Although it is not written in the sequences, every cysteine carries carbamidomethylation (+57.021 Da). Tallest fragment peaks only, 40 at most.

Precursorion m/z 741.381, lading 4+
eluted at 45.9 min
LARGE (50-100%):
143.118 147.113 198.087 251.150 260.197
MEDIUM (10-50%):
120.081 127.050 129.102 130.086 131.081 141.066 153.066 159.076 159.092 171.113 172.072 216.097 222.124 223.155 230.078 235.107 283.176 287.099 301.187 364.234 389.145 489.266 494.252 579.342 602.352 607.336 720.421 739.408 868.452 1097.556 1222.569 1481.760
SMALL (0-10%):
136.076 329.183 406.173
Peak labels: y1 (147.11), y2 (260.20), y4 (489.27), y5 (602.35), y6 (739.41), y7 (868.45), y9 (1097.56), b2 (159.08), b3 (216.10), b4 (329.18), b14 (1481.76), y1-H2O (129.10), y1-NH3 (130.09), b2-H2O (141.07), b3-H2O (198.09), a2 (131.08), a4 (301.19), internal-GL-CO (143.12), internal-GL (171.11), internal-GN (172.07), internal-LH-CO (223.16), internal-ND (230.08), internal-LH (251.15), internal-GND (287.10), internal-LHL (364.23), internal-GWLH (494.25), imm. F (120.08), imm. W (159.09)
Putative IDs: {"GTGLGNDFLGWLHLPSSITQEHLNDLK": "fairly high"}
Modifications: none | Molecular formula: C133H204N36O41 | Calculated mass: 2961.4985 Da | Backbone bonds with an ion: 11 of 26

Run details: The proteins underwent trypsin digestion. Spectra from Q Exactive HF, fragmentation method HCD.